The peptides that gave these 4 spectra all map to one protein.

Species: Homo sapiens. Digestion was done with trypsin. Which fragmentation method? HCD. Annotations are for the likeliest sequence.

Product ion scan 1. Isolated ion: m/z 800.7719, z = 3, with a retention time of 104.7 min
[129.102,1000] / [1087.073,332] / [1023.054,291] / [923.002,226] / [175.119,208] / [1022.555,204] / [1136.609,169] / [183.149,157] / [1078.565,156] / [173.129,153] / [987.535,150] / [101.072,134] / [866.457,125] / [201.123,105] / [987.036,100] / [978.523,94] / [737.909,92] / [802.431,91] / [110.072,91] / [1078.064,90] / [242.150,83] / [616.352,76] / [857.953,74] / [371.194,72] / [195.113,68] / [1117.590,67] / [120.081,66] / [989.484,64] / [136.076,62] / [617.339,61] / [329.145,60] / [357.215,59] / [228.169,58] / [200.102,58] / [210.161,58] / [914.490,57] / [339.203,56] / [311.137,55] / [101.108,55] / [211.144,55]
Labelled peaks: 175.119 [y1 +R], 616.352 [y5], 617.339 [y10 2+], 737.909 [y12 2+ +LQ], 802.431 [y13 2+ +E], 866.457 [y14 2+ +Q], 923.002 [y15 2+ +L], 987.036 [y16 2+ +Q], 1022.555 [y17 2+ +A], 1087.073 [y18 2+ +E], 1136.609 [y19 2+ +V], 228.169 [b2 +KV], 357.215 [b3 +E], 989.484 [y8-NH3], 857.953 [y14-NH3 2+], 914.490 [y15-NH3 2+], 978.523 [y16-NH3 2+], 1078.064 [y18-H2O 2+], 1078.565 [y18-NH3 2+], 210.161 [b2-H2O], 211.144 [b2-NH3], 339.203 [b3-H2O], 101.108 [a1], 200.102 [internal AQ], 242.150 [internal QL], 311.137 [internal EAQ-H2O], 329.145 [internal EAQ], 371.194 [internal LQE], 101.072 [imm(Q)], 120.081 [imm(F)], 987.535 [y16 2+ 13C], 1023.054 [y17 2+ 13C]
Call: KVEAQLQELQVKFNEGERVR
Posterior probability: 0.99

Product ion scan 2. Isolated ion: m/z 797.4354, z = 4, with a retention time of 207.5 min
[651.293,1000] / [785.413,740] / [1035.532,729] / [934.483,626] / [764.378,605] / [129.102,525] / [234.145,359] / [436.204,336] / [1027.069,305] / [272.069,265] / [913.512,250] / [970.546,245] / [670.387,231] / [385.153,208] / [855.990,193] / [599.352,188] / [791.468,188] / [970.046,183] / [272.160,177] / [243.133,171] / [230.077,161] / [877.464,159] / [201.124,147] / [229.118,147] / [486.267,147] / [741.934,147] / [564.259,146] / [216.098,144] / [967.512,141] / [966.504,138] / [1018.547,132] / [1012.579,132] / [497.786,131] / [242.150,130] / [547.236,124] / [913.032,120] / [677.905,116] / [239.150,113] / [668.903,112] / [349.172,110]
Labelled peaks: 234.145 [y2 +SK], 349.172 [y3 +D], 436.204 [y4 +S], 564.259 [y5 +Q], 651.293 [y6 +S], 764.378 [y7 +L], 877.464 [y8 +L], 934.483 [y9 +G], 1035.532 [y10 +T], 486.267 [b4], 599.352 [b5 +L], 670.387 [b6 +A], 785.413 [b7 +D], 913.512 [b8 +K], 1012.579 [b9 +V], 677.905 [b12 2+ +TKL], 741.934 [b13 2+ +Q], 791.468 [b14 2+ +V], 855.990 [b15 2+ +E], 970.046 [b17 2+ +LD], 1027.069 [b18 2+ +N], 129.102 [y1-H2O], 547.236 [y5-NH3], 239.150 [b2-NH3], 497.786 [b9-H2O 2+], 668.903 [b12-H2O 2+], 1018.547 [b18-NH3 2+], 201.124 [internal VT], 216.098 [internal SQ], 229.118 [internal VE], 230.077 [internal DN], 242.150 [internal LQ], 243.133 [internal EL], 272.160 [internal TGL], 970.546 [b17 2+ 13C]
Call: VRTELADKVTKLQVELDNVTGLLSQSDSK
Posterior probability: 0.99

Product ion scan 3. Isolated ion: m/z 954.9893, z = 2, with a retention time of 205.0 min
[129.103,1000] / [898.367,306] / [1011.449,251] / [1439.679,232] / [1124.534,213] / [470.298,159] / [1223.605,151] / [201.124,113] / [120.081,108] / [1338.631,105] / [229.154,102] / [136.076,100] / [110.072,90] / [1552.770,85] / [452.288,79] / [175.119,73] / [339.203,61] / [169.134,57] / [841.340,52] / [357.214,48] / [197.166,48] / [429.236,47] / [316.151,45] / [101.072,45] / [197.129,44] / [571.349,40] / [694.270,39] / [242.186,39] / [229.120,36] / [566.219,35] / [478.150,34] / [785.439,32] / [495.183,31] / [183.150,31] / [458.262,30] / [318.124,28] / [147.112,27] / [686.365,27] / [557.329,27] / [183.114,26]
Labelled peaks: 175.119 [y1 +R], 495.183 [y3 +C(cam)C(cam)], 566.219 [y4 +A], 694.270 [y5 +Q], 841.340 [y6 +F], 898.367 [y7 +G], 1011.449 [y8 +I], 1124.534 [y9 +I], 1223.605 [y10 +V], 1338.631 [y11 +D], 1439.679 [y12 +T], 1552.770 [y13 +I], 229.120 [b2 +DL], 357.214 [b3 +K], 470.298 [b4 +I], 571.349 [b5 +T], 686.365 [b6 +D], 785.439 [b7 +V], 318.124 [y2-NH3], 478.150 [y3-NH3], 339.203 [b3-H2O], 452.288 [b4-H2O], 201.124 [a2], 242.186 [internal LK], 316.151 [internal TDV], 429.236 [internal ITDV], 458.262 [internal KITD], 101.072 [imm(Q)], 120.081 [imm(F)]
Call: DLKITDVIIGFQAC(cam)C(cam)R
Posterior probability: 0.99

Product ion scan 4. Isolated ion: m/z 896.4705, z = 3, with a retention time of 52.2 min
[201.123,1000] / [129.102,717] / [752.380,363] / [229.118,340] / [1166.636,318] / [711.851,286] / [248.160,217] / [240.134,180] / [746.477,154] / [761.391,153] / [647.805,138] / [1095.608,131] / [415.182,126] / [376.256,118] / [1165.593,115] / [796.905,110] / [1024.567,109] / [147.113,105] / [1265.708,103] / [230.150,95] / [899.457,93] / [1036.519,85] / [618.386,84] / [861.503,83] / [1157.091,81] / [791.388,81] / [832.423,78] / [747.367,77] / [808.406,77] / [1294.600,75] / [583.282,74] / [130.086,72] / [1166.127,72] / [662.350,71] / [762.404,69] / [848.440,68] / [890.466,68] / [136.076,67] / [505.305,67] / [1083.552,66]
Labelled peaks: 147.113 [y1 +K], 248.160 [y2 +T], 376.256 [y3 +K], 618.386 [y5 +LE], 746.477 [y6 +K], 861.503 [y7 +D], 1024.567 [y8 +Y], 1095.608 [y9 +A], 1166.636 [y10 +A], 1265.708 [y11 +V], 229.118 [b2 +DL], 415.182 [b4 +EG], 899.457 [b8], 1036.519 [b9 +H], 583.282 [b10 2+ +E], 1294.600 [b11 +E], 647.805 [b11 2+], 711.851 [b12 2+ +K], 761.391 [b13 2+ +V], 796.905 [b14 2+ +A], 832.423 [b15 2+ +A], 129.102 [y1-H2O], 130.086 [y1-NH3], 230.150 [y2-H2O], 752.380 [b13-H2O 2+], 1083.552 [b19-NH3 2+], 201.123 [a2], 890.466 [parent-H2O 3+], 136.076 [imm(Y)]
Call: DLEGLSQRHEEKVAAYDKLEKTK
Posterior probability: 0.99

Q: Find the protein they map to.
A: Myosin-9 (MYH9, P35579).